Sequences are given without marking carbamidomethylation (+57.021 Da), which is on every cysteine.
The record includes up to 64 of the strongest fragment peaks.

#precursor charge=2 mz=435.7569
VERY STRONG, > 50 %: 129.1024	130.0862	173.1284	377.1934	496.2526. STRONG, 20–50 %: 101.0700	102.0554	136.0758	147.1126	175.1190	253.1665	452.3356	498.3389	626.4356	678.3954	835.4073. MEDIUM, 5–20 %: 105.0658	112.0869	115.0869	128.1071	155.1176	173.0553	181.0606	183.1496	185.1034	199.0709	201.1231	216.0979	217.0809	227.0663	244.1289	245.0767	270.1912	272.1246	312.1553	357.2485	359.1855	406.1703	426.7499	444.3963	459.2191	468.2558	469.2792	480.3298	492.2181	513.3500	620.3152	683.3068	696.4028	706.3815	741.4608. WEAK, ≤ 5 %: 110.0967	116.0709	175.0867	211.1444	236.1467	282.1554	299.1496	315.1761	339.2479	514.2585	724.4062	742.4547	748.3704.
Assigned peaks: y1 +K 147.1126, y3 +PL 357.2485, y4 +R 513.3500, y5 +I 626.4356, y6 +D 741.4608, b2 +ED 245.0767, b4 +IR 514.2585, y1-H2O 129.1024, y1-NH3 130.0862, b2-H2O 227.0663, b4-H2O 496.2526, b6-H2O 706.3815, a1 102.0554, a2 217.0809, precursor-H2O++ 426.7499, internal IRPL 480.3298, R-NH3 immonium 112.0869
Best match: EDIRPLK
Match probability: 99%
Runners-up: none found
Modifications: none; Formula: C38H67N11O12; Monoisotopic mass: 869.4971 Da; Mass error: +2.5 ppm; Bonds covered: 5 of 6; Protein match: Tyrosine phenol-lyase (tpl, A0A0B7GY79); Position in protein: 438-444; Residues whose order the peaks leave open: P5-L6

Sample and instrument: Digestion enzyme: trypsin. Data acquired on Q Exactive.